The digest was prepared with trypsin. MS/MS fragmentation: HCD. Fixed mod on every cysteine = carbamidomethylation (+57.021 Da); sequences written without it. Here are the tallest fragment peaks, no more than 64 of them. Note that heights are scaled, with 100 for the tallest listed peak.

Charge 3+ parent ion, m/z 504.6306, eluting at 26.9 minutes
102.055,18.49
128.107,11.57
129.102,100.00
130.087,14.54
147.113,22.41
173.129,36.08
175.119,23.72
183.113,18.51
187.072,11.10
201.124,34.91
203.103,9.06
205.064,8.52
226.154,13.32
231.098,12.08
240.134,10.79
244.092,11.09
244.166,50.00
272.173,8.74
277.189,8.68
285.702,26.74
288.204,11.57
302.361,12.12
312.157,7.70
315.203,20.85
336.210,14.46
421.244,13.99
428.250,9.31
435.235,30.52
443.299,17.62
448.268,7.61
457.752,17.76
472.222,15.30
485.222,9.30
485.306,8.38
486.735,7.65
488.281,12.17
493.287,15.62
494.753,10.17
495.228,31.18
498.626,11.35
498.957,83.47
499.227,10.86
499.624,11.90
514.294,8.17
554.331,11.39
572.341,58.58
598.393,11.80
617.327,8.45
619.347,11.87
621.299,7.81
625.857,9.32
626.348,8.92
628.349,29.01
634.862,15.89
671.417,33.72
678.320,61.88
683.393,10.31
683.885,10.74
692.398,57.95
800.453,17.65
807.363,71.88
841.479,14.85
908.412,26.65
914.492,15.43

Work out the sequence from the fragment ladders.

A neutral mass of 1510.870 Da follows from the precursor at m/z 504.6306 with charge 3+.

With water plus a proton (19.018) as the starting point, the y ladder from the C-terminus reads:
y1 147.113: +128.095 = K
y2 244.166: +97.053 = P
y3 315.203: +71.037 = A
y4 443.299: +128.096 = K
y5 572.341: +129.042 = E
y6 671.417: +99.076 = V
y7 800.453: +129.036 = E
y8 914.492: +114.039 = N
MH+ exceeds the last y ion by 597.39, corresponding to a gap of unknown composition

b series, read from the N-terminus, starting from a proton (1.007):
b? 485.306: +484.299 = a gap of unknown composition
b? 598.393: +113.087 = L/I
b? 841.479: +243.086 = a mass that would fit D + Q, or E + N, or G + W

The steps fix <484.299>LNEVEKAPK, where a mass stands for residues that they leave open. Each L may be isoleucine.

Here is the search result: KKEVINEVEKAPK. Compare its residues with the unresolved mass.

The gap of 484.299 is KKEV, calculated 484.301.
The whole peptide comes to 1510.872 Da, against 1510.870 measured.

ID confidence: very strong, 99%
Ion assignments:
129.102	b2 2+
498.957	p-NH3 3+
572.341	y5
692.398	y12 2+
244.166	y2
671.417	y6
628.349	y11 2+
147.113	y1
315.203	y3
102.055	Imm-E
457.752	y8 2+
800.453	y7
443.299	y4
634.862	b11 2+
914.492	y8
841.479	b7
130.087	y1-NH3
336.210	y6 2+
421.244	b7 2+
226.154	y2-H2O
619.347	y11-H2O 2+
598.393	b5
554.331	y5-H2O
498.626	p-H2O 3+
244.092	int(NE)
683.885	y12-NH3 2+
683.393	b12 2+
625.857	b11-H2O 2+
428.250	int(VEKA)
626.348	b11-NH3 2+
485.306	b4
514.294	y9 2+